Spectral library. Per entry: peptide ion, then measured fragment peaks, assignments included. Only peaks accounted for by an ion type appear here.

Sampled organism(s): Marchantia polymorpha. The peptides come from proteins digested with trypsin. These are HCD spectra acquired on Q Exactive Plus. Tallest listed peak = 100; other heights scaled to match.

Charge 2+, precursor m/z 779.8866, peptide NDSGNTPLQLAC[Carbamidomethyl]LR
• m/z 1329.6937 (I 7) y_12
• m/z 1242.6624 (I 13) y_11
• m/z 1185.6444 (I 7) y_10
• m/z 1071.5995 (I 14) y_9
• m/z 970.5482 (I 100) y_8
• m/z 953.5179 (I 5) y_8-NH3
• m/z 873.5008 (I 6) y_7
• m/z 771.3783 (I 5) prec-NH3++
• m/z 760.4143 (I 15) y_6
• m/z 656.8405 (I 5) y_12-NH3++
• m/z 632.3541 (I 20) y_5
• m/z 589.2195 (I 11) b_6
• m/z 572.1920 (I 9) b_6-NH3
• m/z 571.2089 (I 6) b_6-H2O
• m/z 519.2699 (I 24) y_4
• m/z 488.1708 (I 5) b_5
• m/z 485.7773 (I 8) y_8++
• m/z 448.2328 (I 15) y_3
• m/z 360.1508 (I 7) internal-SGNT
• m/z 356.1169 (I 5) b_4-H2O
• m/z 317.1083 (I 7) b_3
• m/z 299.0973 (I 5) b_3-H2O
• m/z 288.2018 (I 4) y_2
• m/z 273.1191 (I 5) internal-GNT
• m/z 242.1490 (I 9) internal-LQ
• m/z 230.0766 (I 24) b_2
• m/z 216.0976 (I 9) internal-NT
• m/z 202.0818 (I 7) a_2
• m/z 175.1187 (I 12) y_1
Conf.: firm, 99%